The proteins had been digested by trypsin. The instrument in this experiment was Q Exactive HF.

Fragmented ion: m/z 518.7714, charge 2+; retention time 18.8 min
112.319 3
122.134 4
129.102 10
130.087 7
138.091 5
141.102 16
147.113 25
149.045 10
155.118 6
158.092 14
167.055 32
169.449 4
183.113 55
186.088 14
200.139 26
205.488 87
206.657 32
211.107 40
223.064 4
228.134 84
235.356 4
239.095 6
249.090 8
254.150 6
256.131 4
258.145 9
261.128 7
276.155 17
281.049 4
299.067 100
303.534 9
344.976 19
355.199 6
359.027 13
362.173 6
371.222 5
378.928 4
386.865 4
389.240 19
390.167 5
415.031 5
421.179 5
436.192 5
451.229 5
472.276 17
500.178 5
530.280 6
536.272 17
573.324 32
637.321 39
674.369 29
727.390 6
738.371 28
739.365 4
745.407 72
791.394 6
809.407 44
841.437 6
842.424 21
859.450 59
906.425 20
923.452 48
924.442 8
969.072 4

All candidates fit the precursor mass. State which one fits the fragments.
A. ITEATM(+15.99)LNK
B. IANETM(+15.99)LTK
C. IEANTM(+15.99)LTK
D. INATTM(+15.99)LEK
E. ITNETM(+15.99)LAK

Best fit: D

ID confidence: 99%
Annotated peaks: 147.11 y_1, 276.16 y_2, 389.24 y_3, 536.27 y_4, 637.32 y_5, 738.37 y_6, 809.41 y_7, 923.45 y_8, 228.13 b_2, 129.10 y_1-H2O, 130.09 y_1-NH3, 258.15 y_2-H2O, 472.28 y_4-CH4SO, 573.32 y_5-CH4SO, 674.37 y_6-CH4SO, 745.41 y_7-CH4SO, 791.39 y_7-H2O, 859.45 y_8-CH4SO, 906.43 y_8-NH3, 211.11 b_2-NH3, 200.14 a_2, 362.17 internal TM(+15.99)L, 390.17 internal M(+15.99)LE